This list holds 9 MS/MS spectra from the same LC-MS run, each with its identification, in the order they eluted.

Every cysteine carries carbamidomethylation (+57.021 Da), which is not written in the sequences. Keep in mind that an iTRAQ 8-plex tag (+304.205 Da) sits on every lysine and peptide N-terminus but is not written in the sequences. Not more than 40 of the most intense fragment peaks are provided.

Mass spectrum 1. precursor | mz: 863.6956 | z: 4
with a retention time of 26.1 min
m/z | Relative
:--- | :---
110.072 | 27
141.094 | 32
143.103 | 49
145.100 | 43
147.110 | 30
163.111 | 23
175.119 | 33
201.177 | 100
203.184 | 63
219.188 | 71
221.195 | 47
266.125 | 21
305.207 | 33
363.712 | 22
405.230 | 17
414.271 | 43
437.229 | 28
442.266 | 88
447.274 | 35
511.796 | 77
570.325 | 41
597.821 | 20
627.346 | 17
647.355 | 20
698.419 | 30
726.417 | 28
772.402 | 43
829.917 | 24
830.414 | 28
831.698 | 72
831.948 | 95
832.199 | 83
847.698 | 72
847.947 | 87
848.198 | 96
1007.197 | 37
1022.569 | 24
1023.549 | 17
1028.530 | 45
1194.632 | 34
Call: HQGVM[+15.9949]VGM[+15.9949]GQKDSYVGDEAQSKR - firm, 99%
Modifications: oxidation on M5 and oxidation on M8; Precursor error: -6.3 ppm; Explained intensity: 50%; Measured neutral mass: 3450.753 Da; Residues whose order the peaks leave open: V6-K11, S13-Y14, G16-D17, A19-K22
Fragment matches: 110.07 [imm. H], 175.12 [y1], 363.71 [b4++], 414.27 [a1], 437.23 [b5++], 442.27 [b1], 447.27 [y5++], 511.80 [y6++], 570.33 [b2], 597.82 [y8++], 627.35 [b3], 647.36 [y9++], 698.42 [a4], 726.42 [b4], 772.40 [y11++], 829.92 [y12++], 830.41 [y12++ isotope], 847.70 [precursor-CH4SO++++], 847.95 [precursor-CH4SO++++ isotope], 848.20 [precursor-CH4SO++++ 2nd isotope], 1194.63 [y8]

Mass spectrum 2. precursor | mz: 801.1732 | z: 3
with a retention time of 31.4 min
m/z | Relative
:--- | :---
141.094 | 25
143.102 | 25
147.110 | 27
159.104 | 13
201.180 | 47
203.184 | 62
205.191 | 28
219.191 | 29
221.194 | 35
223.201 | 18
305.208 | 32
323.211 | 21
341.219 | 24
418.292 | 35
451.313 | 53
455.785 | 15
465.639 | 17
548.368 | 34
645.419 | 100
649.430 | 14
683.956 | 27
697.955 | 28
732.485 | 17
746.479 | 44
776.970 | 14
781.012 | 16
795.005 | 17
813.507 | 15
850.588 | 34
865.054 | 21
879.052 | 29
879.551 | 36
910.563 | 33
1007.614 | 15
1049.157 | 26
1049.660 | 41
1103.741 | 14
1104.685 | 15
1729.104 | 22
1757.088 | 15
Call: LKPRPPPPPPAPPK - firm, 99%
Modifications: only the fixed ones; Precursor error: -6.6 ppm; Explained intensity: 54%; Organism: Sus scrofa; Measured neutral mass: 2400.498 Da; Residues whose order the peaks leave open: P3-R4, P10-A11
Fragment matches: 305.21 [cleaved tag], 323.21 [y3++], 418.29 [b1], 451.31 [y1], 455.79 [y6++], 548.37 [y2], 645.42 [y3], 649.43 [b6++], 697.96 [b7++], 746.48 [b8++], 795.01 [b9++], 813.51 [y5], 850.59 [b2], 879.05 [b11++], 879.55 [b11++ isotope], 910.56 [y6], 1007.61 [y7], 1103.74 [b4], 1729.10 [a11], 1757.09 [b11]

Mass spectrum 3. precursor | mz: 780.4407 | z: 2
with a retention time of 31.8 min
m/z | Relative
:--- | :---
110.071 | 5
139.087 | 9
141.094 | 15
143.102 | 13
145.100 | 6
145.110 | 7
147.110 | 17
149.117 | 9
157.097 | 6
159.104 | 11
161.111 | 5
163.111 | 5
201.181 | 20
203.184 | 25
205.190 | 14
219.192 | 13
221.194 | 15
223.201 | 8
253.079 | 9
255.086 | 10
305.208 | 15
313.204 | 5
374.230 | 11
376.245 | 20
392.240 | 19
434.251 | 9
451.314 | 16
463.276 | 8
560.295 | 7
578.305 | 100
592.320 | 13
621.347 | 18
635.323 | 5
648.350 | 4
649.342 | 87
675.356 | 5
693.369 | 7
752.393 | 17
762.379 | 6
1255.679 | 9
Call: EGSGPITYK - good, 95%
Modifications: only the fixed ones; Precursor error: -9.5 ppm; Explained intensity: 24%; Measured neutral mass: 1558.867 Da; Residues whose order the peaks leave open: G2-S3, P5-Y8
Fragment matches: 434.25 [b1], 451.31 [y1], 463.28 [a2], 560.30 [b3-H2O], 578.31 [b3], 635.32 [b4]

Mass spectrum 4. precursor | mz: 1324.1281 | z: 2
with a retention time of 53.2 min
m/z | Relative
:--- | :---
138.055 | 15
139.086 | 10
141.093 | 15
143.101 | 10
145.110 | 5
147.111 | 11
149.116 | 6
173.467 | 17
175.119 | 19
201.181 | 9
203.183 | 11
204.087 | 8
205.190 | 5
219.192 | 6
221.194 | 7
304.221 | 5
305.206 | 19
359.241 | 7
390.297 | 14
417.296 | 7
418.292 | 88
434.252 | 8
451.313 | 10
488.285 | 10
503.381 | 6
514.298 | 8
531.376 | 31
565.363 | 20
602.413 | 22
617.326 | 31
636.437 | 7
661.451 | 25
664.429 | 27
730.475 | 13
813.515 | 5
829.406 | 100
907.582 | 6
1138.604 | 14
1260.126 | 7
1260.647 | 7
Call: ILAQM[+15.9949]TGTEYM[+15.9949]QDPDEEALR - good, 90%
Modifications: oxidation on M5 and oxidation on M11; Precursor error: -1.6 ppm; Explained intensity: 53%; Measured neutral mass: 2646.242 Da; Residues whose order the peaks leave open: M5-D13, P14-D15, A18-L19
Fragment matches: 175.12 [y1], 359.24 [y3], 390.30 [a1], 418.29 [b1], 488.29 [y4], 503.38 [a2], 531.38 [b2], 602.41 [b3], 617.33 [y5], 730.48 [b4], 813.52 [b5-CH4SO], 829.41 [y7]

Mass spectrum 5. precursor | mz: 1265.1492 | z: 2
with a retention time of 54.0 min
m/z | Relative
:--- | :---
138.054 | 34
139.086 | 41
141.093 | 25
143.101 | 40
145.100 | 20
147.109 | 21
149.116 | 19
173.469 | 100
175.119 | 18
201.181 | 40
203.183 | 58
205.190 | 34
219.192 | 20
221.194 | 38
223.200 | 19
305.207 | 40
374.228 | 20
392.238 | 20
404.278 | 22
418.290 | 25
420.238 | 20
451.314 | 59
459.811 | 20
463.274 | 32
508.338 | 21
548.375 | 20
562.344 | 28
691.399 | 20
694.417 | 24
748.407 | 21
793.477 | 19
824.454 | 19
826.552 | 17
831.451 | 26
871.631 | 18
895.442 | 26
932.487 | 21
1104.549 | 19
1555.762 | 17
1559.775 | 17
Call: SAVEGM[+15.9949]PSNLDSEVVWGK - firm, 99%
Modifications: oxidation on M6; Precursor error: -8.0 ppm; Explained intensity: 28%; Measured neutral mass: 2528.284 Da; Residues whose order the peaks leave open: P7-V14
Fragment matches: 305.21 [cleaved tag], 392.24 [b1], 451.31 [y1], 463.27 [b2], 508.34 [y2], 562.34 [b3], 691.40 [b4], 694.42 [y3], 748.41 [b5], 793.48 [y4], 895.44 [b6]

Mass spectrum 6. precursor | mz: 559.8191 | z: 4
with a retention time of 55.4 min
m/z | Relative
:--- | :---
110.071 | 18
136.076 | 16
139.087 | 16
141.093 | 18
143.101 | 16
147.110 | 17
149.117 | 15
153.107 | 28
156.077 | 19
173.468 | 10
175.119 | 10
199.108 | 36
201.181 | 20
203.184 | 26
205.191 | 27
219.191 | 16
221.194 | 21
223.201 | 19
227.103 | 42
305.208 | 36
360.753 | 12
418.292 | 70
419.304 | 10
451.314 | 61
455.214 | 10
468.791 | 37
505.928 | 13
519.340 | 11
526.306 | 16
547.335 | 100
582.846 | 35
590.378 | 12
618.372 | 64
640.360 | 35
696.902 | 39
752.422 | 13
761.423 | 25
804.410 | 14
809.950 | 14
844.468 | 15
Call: LEAPELDLDSELRK - firm, 99%
Modifications: only the fixed ones; Precursor error: -4.4 ppm; Explained intensity: 63%; Measured neutral mass: 2235.247 Da; Residues whose order the peaks leave open: S10-E11, L12-R13
Fragment matches: 199.11 [PE-CO internal], 227.10 [PE internal], 360.75 [y3++], 418.29 [b1], 451.31 [y1], 455.21 [PELD internal], 468.79 [y5++], 519.34 [a2], 526.31 [y6++], 547.34 [b2], 582.85 [y7++], 590.38 [a3], 618.37 [b3], 640.36 [y8++], 696.90 [y9++], 752.42 [y10-H2O++], 761.42 [y10++], 809.95 [y11++], 844.47 [b5]

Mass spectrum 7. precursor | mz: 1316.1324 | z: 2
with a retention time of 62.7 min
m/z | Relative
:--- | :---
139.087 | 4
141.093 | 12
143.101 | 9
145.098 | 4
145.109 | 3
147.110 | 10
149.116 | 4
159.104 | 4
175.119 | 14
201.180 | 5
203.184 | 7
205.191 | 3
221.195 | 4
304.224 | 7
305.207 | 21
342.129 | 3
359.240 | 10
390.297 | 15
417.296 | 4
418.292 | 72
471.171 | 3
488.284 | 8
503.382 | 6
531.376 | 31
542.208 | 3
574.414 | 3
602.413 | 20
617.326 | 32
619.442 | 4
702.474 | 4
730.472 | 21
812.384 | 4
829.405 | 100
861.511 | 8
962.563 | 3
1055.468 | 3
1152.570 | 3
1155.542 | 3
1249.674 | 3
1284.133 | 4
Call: ILAQMTGTEYM[+15.9949]QDPDEEALR - firm, 99%
Modifications: oxidation on M11; Precursor error: -0.3 ppm; Explained intensity: 76%; Measured neutral mass: 2630.250 Da; Residues whose order the peaks leave open: G7-E9, Y10-D13, P14-D15, A18-L19
Fragment matches: 175.12 [y1], 342.13 [PDE internal], 359.24 [y3], 390.30 [a1], 418.29 [b1], 471.17 [PDEE internal], 488.28 [y4], 503.38 [a2], 531.38 [b2], 542.21 [PDEEA internal], 574.41 [a3], 602.41 [b3], 617.33 [y5], 730.47 [b4], 812.38 [y7-NH3], 829.41 [y7], 861.51 [b5], 962.56 [b6], 1055.47 [y9-NH3], 1249.67 [b9], 1284.13 [precursor-CH4SO++]

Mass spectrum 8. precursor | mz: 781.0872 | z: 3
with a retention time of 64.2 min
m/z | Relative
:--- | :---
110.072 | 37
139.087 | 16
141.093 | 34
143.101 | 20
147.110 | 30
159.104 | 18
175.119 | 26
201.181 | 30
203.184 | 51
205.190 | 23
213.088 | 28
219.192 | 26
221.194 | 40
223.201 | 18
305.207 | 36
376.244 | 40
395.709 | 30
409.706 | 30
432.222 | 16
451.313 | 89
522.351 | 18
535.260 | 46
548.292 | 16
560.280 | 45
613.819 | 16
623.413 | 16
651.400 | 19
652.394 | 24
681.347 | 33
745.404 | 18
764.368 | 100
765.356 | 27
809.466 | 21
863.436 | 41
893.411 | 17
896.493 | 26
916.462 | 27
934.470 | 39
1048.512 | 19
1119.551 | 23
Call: DDPIGNLNTAFEVAEK - good, 90%
Modifications: only the fixed ones; Precursor error: -1.1 ppm; Explained intensity: 16%; Measured neutral mass: 2340.240 Da; Residues whose order the peaks leave open: D1-D2, P3-I4, G5-N6, L7-V13, A14-E15
Fragment matches: 451.31 [y1], 535.26 [b2], 651.40 [y3], 745.40 [b4], 916.46 [b6]
Likely also present: AEGSDVANAVLDGADCIM[+15.9949]LSGETAK/4 at m/z 780.39, with 522.35 [y2], 764.37 [b5], 809.47 [y5], 863.44 [b6], 896.49 [y6], 934.47 [b7], 1048.51 [b8], 1119.55 [b9]

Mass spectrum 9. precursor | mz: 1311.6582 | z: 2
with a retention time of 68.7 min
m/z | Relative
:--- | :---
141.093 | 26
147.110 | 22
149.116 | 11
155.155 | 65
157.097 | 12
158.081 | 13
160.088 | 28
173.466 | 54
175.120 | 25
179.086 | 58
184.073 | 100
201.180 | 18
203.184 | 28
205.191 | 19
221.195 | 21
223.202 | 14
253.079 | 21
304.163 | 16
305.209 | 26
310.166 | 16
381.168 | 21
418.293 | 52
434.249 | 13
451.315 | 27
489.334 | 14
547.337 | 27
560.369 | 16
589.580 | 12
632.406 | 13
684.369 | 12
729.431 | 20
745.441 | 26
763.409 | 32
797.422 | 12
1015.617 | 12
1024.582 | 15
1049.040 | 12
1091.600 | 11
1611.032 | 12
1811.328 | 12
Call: LETDISQIQGEMEDIIQEAR - good, 90%
Modifications: only the fixed ones; Precursor error: -5.4 ppm; Explained intensity: 17%; Measured neutral mass: 2621.302 Da; Residues whose order the peaks leave open: T3-D4, I5-Q7, I8-D14, I15-A19
Fragment matches: 175.12 [y1], 418.29 [b1], 547.34 [b2], 729.43 [y6], 763.41 [b4], 1091.60 [b7]

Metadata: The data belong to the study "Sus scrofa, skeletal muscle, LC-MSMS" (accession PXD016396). The sample material stems from Sus scrofa domesticus. The sample: run type: fraction series; strain: Duroc x Landrace x Large White crossbred; material: longissimus dorsi skeletal muscle; multiplexed diets: control (1.31% lysine), lysine deficiency (0.83% lysine), lysine rescue, pooled reference; fraction: 10. The protease used was trypsin. Fragmentation was carried out by HCD, with Orbitrap Fusion as the instrument.